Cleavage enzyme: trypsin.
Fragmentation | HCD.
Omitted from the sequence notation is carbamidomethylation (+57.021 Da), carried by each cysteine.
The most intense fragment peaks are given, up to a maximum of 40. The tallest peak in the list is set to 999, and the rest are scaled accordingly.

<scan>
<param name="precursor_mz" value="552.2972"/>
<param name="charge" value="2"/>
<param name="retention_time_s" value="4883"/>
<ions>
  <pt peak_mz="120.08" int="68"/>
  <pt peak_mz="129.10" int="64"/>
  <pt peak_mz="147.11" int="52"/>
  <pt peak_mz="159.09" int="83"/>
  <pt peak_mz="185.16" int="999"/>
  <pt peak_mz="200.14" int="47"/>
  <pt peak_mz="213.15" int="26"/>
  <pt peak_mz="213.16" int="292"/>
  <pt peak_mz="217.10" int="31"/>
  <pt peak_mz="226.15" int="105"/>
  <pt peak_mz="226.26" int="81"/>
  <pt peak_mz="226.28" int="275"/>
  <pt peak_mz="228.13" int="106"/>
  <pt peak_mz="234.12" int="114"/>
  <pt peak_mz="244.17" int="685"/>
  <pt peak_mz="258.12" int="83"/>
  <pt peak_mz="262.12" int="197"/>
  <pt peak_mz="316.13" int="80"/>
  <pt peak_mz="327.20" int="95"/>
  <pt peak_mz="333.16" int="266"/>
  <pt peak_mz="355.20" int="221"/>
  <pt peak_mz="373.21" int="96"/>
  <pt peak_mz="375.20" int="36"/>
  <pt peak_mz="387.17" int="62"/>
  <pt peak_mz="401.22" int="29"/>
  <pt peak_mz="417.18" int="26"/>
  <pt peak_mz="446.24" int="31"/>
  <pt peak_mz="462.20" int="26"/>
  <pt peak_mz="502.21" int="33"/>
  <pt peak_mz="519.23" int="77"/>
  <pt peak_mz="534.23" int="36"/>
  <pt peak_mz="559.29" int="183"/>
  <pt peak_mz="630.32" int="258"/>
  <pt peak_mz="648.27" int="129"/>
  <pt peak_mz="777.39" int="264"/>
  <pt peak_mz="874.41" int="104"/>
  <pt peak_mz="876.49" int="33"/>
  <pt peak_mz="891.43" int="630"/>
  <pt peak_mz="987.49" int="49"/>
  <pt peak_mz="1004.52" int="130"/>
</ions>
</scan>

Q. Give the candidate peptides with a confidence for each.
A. VLNFAWEPK
Estimated confidence: secure
Other possibilities: none close

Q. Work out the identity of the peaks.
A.
147.11  y_1
244.17  y_2
373.21  y_3
559.29  y_4
630.32  y_5
777.39  y_6
891.43  y_7
1004.52  y_8
213.16  b_2
327.20  b_3
129.10  y_1-18
226.15  y_2-18
355.20  y_3-18
874.41  y_7-17
987.49  y_8-17
185.16  a_2
200.14  int LN-28
228.13  int LN
234.12  int NF-28
258.12  int AW
262.12  int NF
316.13  int WE
333.16  int NFA
375.20  int LNF
387.17  int AWE
446.24  int LNFA
519.23  int NFAW
534.23  int FAWE
120.08  immonium F
159.09  immonium W

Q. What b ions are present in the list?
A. b2 and b3.

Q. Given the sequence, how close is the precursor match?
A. The theoretical m/z is 552.2978, which gives an error of -1.2 ppm.

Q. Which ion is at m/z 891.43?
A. m/z 891.43 is y_7: the last 7 residues (NFAWEPK), charge 1+.

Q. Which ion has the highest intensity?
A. The signal at m/z 185.16 is annotated a_2: the first 2 residues (VL), charge 1+, minus CO.